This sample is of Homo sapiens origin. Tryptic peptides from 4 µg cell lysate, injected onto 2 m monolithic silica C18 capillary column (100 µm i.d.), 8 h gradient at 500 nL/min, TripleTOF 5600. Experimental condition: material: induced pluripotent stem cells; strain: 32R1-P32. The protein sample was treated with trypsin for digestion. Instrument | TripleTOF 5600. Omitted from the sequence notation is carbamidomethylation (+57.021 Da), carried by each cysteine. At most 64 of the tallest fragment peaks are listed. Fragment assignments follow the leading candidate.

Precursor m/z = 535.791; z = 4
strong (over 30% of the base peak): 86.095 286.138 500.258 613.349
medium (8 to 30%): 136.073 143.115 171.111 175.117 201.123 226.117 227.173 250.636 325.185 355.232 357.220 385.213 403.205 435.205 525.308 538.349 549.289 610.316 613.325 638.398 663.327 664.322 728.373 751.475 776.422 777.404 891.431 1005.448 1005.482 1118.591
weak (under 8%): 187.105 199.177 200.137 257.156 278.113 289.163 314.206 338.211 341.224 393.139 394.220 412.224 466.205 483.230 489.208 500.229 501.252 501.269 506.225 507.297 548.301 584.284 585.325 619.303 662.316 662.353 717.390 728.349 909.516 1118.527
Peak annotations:
175.117  y1
289.163  y2
403.205  y3
500.258  y4
250.636  y4++
613.349  y5
728.373  y6
891.431  y7
1005.482  y8
171.111  b2
286.138  b3
385.213  b4
610.316  b6
909.516  b9
483.230  y4-NH3
201.123  int SL
278.113  int NY
314.206  int SLI
325.185  int VPQ
393.139  int NYD
412.224  int PQVS
506.225  int INYD
525.308  int PQVSL
86.095  imm L/I
Putative peptide: GLDVPQVSLIINYDLPNNR
ID confidence: high, 99%
Elemental formula: C95H154N26O30
Calculated monoisotopic mass: 2139.1324 Da
Matched intensity: 54%
Cleavages seen: 13 of 18
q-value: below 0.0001
Source protein: Eukaryotic initiation factor 4A-III (EIF4A3, P38919)
Protein positions: 340-358